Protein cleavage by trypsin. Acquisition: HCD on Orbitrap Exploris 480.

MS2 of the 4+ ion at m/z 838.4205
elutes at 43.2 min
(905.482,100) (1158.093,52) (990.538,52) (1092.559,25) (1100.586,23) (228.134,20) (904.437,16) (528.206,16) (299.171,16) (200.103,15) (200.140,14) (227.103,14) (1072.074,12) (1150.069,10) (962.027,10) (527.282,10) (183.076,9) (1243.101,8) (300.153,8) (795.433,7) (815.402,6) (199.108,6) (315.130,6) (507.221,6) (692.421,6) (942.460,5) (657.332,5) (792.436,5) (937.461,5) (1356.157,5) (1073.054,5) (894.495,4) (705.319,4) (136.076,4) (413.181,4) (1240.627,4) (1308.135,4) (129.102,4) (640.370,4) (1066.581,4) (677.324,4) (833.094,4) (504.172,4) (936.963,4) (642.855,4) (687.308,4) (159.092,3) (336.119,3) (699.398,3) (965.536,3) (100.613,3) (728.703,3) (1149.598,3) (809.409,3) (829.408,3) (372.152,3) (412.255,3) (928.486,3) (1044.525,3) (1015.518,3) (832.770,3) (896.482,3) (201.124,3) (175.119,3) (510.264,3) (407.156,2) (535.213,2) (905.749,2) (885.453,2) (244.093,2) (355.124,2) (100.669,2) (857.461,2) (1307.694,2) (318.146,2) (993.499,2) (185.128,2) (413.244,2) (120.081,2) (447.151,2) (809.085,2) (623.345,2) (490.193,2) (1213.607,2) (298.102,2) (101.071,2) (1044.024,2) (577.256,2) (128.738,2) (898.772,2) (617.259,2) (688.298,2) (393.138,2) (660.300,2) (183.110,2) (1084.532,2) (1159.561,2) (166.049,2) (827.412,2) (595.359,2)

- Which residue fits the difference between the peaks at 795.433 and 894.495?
  The separation is 99.062, consistent with valine (V) at residue mass 99.068.

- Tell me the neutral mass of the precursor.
  3349.653 Da, the result of (m/z minus 1.00728) times 4.

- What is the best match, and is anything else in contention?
  NLALDLPEWDPTLCIQCGKC(+71.04)TAVCPHAVIR
P(correct): 0.90
Other contenders: nothing close

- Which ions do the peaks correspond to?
    101.071 imm Q
  159.092 imm W
  175.119 y1
  200.140 a2
  228.134 b2
  299.171 b3
  300.153 int ALD
  412.255 b4
  413.181 int PEW
  510.264 y14+++
  527.282 b5
  528.206 int PEWD
  595.359 y5
  623.345 b6-NH3
  640.370 b6
  692.421 y6
  728.703 y20+++
  795.433 y7
  885.453 y16++
  894.495 y8
  904.437 y24+++
  936.963 y17++
  937.461 y17++ isotope
  965.536 y9
  993.499 y18++
  1044.024 y19++
  1044.525 y19++ isotope
  1066.581 y10
  1092.559 y20++
  1150.069 y21++
  1240.627 y11
  1243.101 y22++
  1356.157 y24++

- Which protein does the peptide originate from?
  Pyruvate flavodoxin/ferredoxin oxidoreductase domain protein (Amuc_0799, B2UQ98), residues 689 to 718.